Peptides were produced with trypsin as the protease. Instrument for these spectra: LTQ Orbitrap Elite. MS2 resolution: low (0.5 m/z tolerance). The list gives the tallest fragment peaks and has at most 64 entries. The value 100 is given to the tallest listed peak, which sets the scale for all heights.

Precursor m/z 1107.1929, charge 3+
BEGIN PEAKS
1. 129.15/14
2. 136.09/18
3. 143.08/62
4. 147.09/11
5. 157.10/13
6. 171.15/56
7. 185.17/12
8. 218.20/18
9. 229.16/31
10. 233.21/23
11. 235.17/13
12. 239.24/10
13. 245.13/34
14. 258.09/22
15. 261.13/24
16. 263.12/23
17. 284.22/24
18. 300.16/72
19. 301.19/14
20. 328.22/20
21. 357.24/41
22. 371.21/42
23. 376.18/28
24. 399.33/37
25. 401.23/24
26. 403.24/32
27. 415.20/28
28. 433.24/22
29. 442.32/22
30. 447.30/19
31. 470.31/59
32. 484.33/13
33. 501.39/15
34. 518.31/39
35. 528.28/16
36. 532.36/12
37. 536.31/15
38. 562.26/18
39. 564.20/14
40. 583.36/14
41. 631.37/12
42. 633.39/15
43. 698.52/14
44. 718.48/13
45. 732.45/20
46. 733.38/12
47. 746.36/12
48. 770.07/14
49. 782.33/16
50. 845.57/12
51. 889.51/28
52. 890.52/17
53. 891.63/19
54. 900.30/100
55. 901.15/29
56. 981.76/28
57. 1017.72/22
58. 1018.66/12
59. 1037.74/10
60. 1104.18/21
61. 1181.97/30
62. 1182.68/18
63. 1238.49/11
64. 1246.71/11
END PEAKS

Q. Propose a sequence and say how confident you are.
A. AVLDAIDFIGVDEYPYYENDKGNSIDNAAK
Estimated probability: 99%

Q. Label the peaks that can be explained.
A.
ion	m/z
y1-H2O	129.15
Y immonium	136.09
a2	143.08
y1	147.09
b2	171.15
y2	218.20
b3	284.22
b4	399.33
y4	403.24
a5	442.32
b5	470.31
y5	518.31
b6	583.36
y6	631.37
b7	698.52
y7	718.48
y14++	770.07
b8	845.57
y9	889.51
y9 13C	890.52
y16++	900.30
y17++	981.76
y10	1017.72
y10 13C	1018.66
y21++	1181.97
y12	1246.71